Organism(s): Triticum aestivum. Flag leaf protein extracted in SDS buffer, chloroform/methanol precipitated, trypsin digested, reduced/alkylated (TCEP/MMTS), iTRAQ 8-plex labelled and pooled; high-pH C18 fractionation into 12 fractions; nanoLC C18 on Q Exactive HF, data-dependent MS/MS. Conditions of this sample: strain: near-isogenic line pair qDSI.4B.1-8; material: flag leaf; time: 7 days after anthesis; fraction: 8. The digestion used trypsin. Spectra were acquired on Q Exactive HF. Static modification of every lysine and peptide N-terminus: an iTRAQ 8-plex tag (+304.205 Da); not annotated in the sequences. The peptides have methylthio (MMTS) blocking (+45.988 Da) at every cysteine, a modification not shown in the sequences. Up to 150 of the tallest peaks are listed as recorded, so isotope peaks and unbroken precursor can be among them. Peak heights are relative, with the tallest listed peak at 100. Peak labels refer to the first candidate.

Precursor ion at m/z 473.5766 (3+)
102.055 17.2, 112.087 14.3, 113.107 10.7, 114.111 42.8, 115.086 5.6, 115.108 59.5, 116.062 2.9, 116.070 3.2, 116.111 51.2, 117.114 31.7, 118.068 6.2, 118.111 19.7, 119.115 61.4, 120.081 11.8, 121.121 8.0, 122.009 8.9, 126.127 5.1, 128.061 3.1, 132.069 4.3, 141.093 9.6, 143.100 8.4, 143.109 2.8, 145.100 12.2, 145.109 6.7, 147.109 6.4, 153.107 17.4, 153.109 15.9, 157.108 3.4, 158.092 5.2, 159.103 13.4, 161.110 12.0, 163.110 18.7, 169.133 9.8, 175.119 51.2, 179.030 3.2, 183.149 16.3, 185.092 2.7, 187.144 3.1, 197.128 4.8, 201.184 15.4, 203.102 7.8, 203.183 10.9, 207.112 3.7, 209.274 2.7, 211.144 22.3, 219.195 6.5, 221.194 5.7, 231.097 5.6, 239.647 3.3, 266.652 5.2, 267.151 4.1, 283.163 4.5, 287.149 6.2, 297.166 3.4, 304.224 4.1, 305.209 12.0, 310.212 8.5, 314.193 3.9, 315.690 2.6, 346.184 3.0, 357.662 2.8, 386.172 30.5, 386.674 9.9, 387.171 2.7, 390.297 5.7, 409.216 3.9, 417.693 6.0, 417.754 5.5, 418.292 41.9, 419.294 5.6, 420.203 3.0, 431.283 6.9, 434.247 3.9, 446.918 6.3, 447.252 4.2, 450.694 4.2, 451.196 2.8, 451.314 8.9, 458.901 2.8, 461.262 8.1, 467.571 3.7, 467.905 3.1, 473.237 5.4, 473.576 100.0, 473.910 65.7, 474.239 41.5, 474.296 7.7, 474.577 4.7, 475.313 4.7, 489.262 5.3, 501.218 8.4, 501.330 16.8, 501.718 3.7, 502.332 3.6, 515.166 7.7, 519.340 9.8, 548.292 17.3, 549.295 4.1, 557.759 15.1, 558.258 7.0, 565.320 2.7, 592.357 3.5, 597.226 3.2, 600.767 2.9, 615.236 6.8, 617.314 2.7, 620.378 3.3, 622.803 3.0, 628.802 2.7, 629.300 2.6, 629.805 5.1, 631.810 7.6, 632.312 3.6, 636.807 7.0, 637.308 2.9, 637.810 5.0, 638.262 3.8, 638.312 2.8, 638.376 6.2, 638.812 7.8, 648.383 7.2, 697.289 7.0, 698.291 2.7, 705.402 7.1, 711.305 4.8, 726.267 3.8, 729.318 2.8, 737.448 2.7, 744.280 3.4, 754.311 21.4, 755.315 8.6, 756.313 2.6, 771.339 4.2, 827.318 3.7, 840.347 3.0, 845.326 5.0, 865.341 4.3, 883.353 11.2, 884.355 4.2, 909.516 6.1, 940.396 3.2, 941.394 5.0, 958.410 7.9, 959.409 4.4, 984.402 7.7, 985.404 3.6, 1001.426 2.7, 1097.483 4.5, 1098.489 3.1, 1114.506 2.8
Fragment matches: 175.119 y1, 239.647 y3(2+), 565.320 y4, 283.163 y4(2+), 357.662 y5(2+), 771.339 y6, 386.172 y6(2+), 450.694 y7(2+), 1001.426 y8, 501.218 y8(2+), 418.292 b1, 519.340 b2, 648.383 b3, 705.402 b4, 622.803 b8(2+), 157.108 y1-H2O, 158.092 y1-NH3, 314.193 y2-NH3, 461.262 y3-NH3, 548.292 y4-NH3, 697.289 y5-NH3, 754.311 y6-NH3, 883.353 y7-NH3, 984.402 y8-NH3, 501.330 b2-H2O, 390.297 a1, 467.571 parent-H2O(3+), 473.576 parent(3+), 102.055 imm(E), 112.087 imm(R-NH3), 305.209 whole tag, 113.107 tag reporter, 114.111 tag reporter, 115.108 tag reporter, 116.111 tag reporter, 117.114 tag reporter, 118.111 tag reporter, 119.115 tag reporter, 121.121 tag reporter, 386.674 y6(2+) iso1, 419.294 b1 iso1, 451.196 y7(2+) iso1, 467.905 parent-H2O(3+) iso1, 473.910 parent(3+) iso1, 501.718 y8(2+) iso1, 502.332 b2-H2O iso1, 549.295 y4-NH3 iso1, 698.291 y5-NH3 iso1, 755.315 y6-NH3 iso1, 756.313 y6-NH3 iso2, 884.355 y7-NH3 iso1, 985.404 y8-NH3 iso1
Possible peptides:
- LTEGCSFRR (confident)
Modified residues: only the fixed ones; Cleavages seen: 7 of 8; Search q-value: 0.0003; Residues whose order the peaks leave open: F7-R8